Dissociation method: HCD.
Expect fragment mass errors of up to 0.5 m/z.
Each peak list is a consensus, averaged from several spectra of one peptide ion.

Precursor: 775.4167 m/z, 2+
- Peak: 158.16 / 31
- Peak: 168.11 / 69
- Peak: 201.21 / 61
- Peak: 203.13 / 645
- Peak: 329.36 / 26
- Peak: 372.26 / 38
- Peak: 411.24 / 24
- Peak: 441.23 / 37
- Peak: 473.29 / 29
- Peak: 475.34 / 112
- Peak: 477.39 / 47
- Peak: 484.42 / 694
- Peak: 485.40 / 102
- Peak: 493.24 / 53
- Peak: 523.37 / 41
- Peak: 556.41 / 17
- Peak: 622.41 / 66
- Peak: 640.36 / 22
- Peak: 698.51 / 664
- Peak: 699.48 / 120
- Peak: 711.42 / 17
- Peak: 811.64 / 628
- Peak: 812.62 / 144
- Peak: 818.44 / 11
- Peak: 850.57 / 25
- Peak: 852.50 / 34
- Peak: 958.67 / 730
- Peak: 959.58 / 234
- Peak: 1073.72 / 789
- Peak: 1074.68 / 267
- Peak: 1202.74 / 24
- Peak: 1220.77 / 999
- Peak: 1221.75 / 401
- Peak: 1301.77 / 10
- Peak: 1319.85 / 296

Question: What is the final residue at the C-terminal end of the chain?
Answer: Arginine [R].

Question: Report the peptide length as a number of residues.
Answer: It contains 13 residues.

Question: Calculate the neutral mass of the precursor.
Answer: 1548.819 Da, calculated as (m/z − 1.00728) × 2.

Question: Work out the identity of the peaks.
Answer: 484.42 (y4), 698.51 (y6), 811.64 (y7), 958.67 (y8), 1073.72 (y9), 1220.77 (y10), 1319.85 (y11), 477.39 (b4), 852.50 (b7), 158.16 (y1-NH3), 1202.74 (y10-H2O), 1301.77 (y11-H2O), 203.13 (a2), 711.42 (a6), 485.40 (y4 13C), 699.48 (y6 13C), 812.62 (y7 13C), 959.58 (y8 13C), 1074.68 (y9 13C), 1221.75 (y10 13C)

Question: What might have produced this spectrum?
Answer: TEVFDFLVDIVPR (very high)

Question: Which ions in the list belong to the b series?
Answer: b4 and b7.

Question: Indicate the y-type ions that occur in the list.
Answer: y4, y6, y7, y8, y9, y10 and y11.

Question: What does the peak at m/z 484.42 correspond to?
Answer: The ion y4 gives the peak at m/z 484.42; it corresponds to the last 4 residues (IVPR), charge 1+.